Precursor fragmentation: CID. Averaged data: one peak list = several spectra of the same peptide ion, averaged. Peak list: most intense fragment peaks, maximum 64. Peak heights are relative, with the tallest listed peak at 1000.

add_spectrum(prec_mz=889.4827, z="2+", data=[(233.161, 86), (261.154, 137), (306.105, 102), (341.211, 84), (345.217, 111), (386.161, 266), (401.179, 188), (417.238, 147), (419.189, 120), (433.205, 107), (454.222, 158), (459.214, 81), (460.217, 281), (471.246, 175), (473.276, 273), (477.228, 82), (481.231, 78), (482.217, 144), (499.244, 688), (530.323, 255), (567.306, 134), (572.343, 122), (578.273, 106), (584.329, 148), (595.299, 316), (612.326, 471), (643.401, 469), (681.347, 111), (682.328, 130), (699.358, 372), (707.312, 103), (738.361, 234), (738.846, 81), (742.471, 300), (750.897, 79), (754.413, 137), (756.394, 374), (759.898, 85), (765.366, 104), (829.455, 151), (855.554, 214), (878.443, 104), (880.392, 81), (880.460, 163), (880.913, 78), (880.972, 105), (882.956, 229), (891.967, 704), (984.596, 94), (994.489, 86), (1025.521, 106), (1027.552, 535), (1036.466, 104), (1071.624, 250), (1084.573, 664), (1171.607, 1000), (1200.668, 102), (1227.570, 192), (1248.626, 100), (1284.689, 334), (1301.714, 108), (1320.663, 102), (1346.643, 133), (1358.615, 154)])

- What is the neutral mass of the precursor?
  Evaluating 2 × (m/z − 1.00728) gives 1776.951 Da.

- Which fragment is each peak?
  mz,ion
417.24,y3 +EIR
530.32,y4 +L
643.40,y5 +I
742.47,y6 +V
855.55,y7 +L
984.60,y8 +E
1071.62,y9 +S
1200.67,y10 +E
1301.71,y11 +T
261.15,b2 +FL
477.23,b4 +SE
578.27,b5 +T
707.31,b6 +E
1036.47,b9 +SEL
1248.63,b11 +VI
1284.69,y11-NH3
459.21,b4-H2O
233.16,a2
880.46,parent-H2O²⁺
880.97,parent-H2O²⁺ 13C

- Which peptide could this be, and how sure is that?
  #1 FLSETESELVILEIR, 99%